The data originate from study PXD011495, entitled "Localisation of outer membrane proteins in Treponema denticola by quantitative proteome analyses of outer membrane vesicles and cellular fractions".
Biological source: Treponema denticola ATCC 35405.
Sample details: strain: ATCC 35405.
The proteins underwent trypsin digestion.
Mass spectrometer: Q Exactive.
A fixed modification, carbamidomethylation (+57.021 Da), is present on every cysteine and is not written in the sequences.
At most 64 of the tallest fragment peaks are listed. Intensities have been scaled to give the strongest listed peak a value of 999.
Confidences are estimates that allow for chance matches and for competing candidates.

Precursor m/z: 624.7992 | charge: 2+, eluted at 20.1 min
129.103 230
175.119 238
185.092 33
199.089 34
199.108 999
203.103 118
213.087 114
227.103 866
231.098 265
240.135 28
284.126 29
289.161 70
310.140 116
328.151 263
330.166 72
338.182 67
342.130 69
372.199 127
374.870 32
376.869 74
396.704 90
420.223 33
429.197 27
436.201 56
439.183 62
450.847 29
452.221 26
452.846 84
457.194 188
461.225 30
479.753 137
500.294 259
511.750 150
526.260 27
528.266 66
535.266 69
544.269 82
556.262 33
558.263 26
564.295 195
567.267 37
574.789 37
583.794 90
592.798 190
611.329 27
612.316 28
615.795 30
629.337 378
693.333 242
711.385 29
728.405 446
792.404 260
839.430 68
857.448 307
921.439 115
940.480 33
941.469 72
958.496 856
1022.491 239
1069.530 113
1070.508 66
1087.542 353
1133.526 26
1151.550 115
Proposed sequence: PETEVEKM(ox)NR
Estimated confidence: firm, 99%
PTMs: oxidation on M8 | Chemical formula: C50H85N15O20S | Monoisotopic mass: 1247.5816 Da | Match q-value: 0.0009 | Specificity: one end was not made by the enzyme
Peaks accounted for: y1 = 175.119; a2 = 199.108; int. ET-CO = 203.103; int. ET-H2O = 213.087; b2 = 227.103; int. ET = 231.098; y2 = 289.161; b3-H2O = 310.140; b3 = 328.151; int. TEV = 330.166; y3-CH4SO = 372.199; y6++ = 396.704; a4 = 429.197; y3 = 436.201; b4-H2O = 439.183; y7-H2O++ = 452.221; b4 = 457.194; y7++ = 461.225; y8-CH4SO++ = 479.753; y4-CH4SO = 500.294; y8++ = 511.750; a5 = 528.266; b5 = 556.262; y4 = 564.295; y9-H2O++ = 567.267; precursor-CH4SO++ = 592.798; precursor-H2O++ = 615.795; y5-CH4SO = 629.337; y5 = 693.333; y6-CH4SO = 728.405; y6 = 792.404; y7-CH4SO = 857.448; y7 = 921.439; y8-CH4SO = 958.496; y8 = 1022.491; y9-CH4SO = 1087.542; y9-H2O = 1133.526; y9 = 1151.550